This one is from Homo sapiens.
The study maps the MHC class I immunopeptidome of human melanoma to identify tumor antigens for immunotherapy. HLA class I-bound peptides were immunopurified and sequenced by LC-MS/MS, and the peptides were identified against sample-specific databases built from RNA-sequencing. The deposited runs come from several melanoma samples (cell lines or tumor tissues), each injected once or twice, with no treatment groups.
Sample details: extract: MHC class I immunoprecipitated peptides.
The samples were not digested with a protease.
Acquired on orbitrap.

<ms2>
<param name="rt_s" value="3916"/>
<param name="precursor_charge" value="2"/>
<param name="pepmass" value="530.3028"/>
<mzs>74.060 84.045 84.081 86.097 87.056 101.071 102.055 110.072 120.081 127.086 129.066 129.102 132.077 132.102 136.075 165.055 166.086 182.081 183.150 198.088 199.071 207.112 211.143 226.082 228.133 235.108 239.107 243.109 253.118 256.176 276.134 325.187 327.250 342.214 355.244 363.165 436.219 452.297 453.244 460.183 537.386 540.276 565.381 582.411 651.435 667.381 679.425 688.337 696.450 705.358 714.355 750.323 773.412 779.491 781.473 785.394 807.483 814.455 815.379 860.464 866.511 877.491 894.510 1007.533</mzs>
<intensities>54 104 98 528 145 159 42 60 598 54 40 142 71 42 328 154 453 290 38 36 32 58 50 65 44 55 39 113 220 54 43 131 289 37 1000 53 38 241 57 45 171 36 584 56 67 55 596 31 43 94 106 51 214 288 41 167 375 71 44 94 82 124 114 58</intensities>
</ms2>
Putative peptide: RVVPLNQSF (secure, 99%)
Modifications: none; Chemical formula: C48H78N14O13; Error: +3.6 ppm; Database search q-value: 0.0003; Order not fixed by the main ion series: R1-V2
Peaks accounted for:
y1+: 166.086
y2+: 253.118
y6+: 705.358
b2+: 256.176
b3+: 355.244
b4+: 452.297
b5+: 565.381
b6+: 679.425
b7+: 807.483
b8+: 894.510
y2-H2O+: 235.108
y3-H2O+: 363.165
b8-NH3+: 877.491
a3+: 327.250
a5+: 537.386
a7+: 779.491
internal-PL-CO: 183.150
internal-PL: 211.143
internal-LN: 228.133
internal-NQ: 243.109
internal-PLN: 325.187
internal-PLNQ: 453.244
internal-PLNQS: 540.276
imm(Q-NH3): 84.045
imm(L/I): 86.097
imm(N): 87.056
imm(Q): 101.071
imm(F): 120.081